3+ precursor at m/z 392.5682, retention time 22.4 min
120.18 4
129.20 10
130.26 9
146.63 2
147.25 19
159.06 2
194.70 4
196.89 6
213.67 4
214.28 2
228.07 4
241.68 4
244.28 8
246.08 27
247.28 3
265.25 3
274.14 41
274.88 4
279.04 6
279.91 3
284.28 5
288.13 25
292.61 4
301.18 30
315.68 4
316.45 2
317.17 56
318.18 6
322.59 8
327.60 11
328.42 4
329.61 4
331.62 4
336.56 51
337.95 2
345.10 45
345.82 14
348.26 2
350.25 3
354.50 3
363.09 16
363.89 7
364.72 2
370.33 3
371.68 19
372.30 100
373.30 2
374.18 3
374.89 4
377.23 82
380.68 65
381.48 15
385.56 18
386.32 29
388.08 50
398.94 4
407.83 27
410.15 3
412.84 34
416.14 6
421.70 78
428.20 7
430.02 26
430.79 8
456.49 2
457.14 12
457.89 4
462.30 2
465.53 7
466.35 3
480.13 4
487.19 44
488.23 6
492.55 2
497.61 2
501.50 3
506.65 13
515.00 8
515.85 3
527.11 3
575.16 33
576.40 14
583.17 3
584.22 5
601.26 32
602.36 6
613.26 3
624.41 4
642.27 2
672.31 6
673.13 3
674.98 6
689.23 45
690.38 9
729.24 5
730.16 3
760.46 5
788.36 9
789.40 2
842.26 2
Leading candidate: LRGTFNVAAVK
Estimated probability: 99%
Alternatives: none
Modifications: none; Mass error: +0.4 ppm; Share of listed intensity explained: 37%; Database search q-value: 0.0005; From protein: Chaperonin GroEL (groEL, A0A2T5I8C0); Species: Trichococcus patagoniensis; Neutral mass: 1174.683 Da
Interpreted peaks: 228.07 = y2-H2O | 244.28 = y5++ | 246.08 = y2 | 288.13 = b5++ | 301.18 = y6++ | 317.17 = y3 | 345.10 = b6++ | 388.08 = y4 | 410.15 = b4-H2O | 428.20 = b4 | 430.02 = b8++ | 457.14 = b9-NH3++ or b9-H2O++ | 487.19 = y5 | 488.23 = y5 isotope | 506.65 = b10-NH3++ or b10-H2O++ | 515.00 = b10++ | 575.16 = b5 | 601.26 = y6 | 602.36 = y6 isotope | 689.23 = b6 | 690.38 = b6 isotope | 788.36 = b7 | 789.40 = b7 isotope

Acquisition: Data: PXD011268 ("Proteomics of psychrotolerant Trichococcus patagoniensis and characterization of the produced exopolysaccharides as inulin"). Sample source (organism): Trichococcus patagoniensis. Cells lysed by French press; 40 µg protein run briefly on SDS gel, Coomassie stained, reduced and carbamidomethylated, cut into 4 slices, in-gel trypsin digestion; nanoLC–LTQ-Orbitrap XL MS/MS. Sample details: strain: DSM 18806T; material: cells; treatment: growth at 30 °C; extract: French press lysate, in-gel tryptic digest; fraction: gel slice b. The proteins were cleaved with trypsin. Fragmentation was carried out by CID. Fragments were measured at unit resolution, so match them within 0.5 m/z.